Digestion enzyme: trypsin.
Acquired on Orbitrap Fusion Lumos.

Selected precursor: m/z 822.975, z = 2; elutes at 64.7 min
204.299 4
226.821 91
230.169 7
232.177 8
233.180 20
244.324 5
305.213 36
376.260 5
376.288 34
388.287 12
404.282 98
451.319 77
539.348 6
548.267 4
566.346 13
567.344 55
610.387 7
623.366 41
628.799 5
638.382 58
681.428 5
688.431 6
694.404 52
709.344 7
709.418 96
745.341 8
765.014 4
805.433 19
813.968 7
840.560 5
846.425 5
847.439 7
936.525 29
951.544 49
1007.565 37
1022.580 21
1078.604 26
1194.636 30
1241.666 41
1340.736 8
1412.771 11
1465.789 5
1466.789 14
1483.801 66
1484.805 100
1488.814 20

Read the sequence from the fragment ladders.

Precursor (2+) at m/z 822.975: neutral mass 1643.935 Da.

y-ion series, C-terminus onward, starting at 19.018 (water plus a proton):
y1 451.319: +432.301 = K(+304.21)
y2 566.346: +115.027 = D
y3 623.366: +57.020 = G
y4 694.404: +71.038 = A
y6 936.525: +242.121 = a gap that fits E + L/I, or N + Q (order open)
y7 1007.565: +71.040 = A
y8 1078.604: +71.039 = A
y9 1241.666: +163.062 = Y
Gap between the last y ion and the whole peptide (MH+): 403.28 = V with the terminal +304.21

b series | from N-terminus | start H+ (1.007):
b1 404.282: +403.275 = V with the terminal +304.21
b2 567.344: +163.062 = Y
b3 638.382: +71.038 = A
b4 709.418: +71.036 = A
b6 951.544: +242.126 = a gap that fits E + L/I (order open)
b7 1022.580: +71.036 = A
b9 1194.636: +172.056 = a gap that fits D + G (order open)
The last b ion falls 432.30 short of MH+ minus water, which corresponds to K(+304.21)

Partial sequence: (+304.21)-VYAA[gap 242.126]AGDK(+304.21).

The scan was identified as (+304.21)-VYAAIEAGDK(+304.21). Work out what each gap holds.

242.126: IE, 242.127 by calculation
The whole peptide comes to 1643.938 Da, against 1643.935 measured.

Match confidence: 99%
Ions assigned:
305.213: cleaved tag
376.288: a1+
404.282: b1+
451.319: y1+
539.348: a2+
566.346: y2+
567.344: b2+
610.387: a3+
623.366: y3+
638.382: b3+
681.428: a4+
694.404: y4+
709.418: b4+
805.433: y5-H2O+
813.968: precursor-H2O++
936.525: y6+
951.544: b6+
1007.565: y7+
1022.580: b7+
1078.604: y8+
1194.636: b9+
1241.666: y9+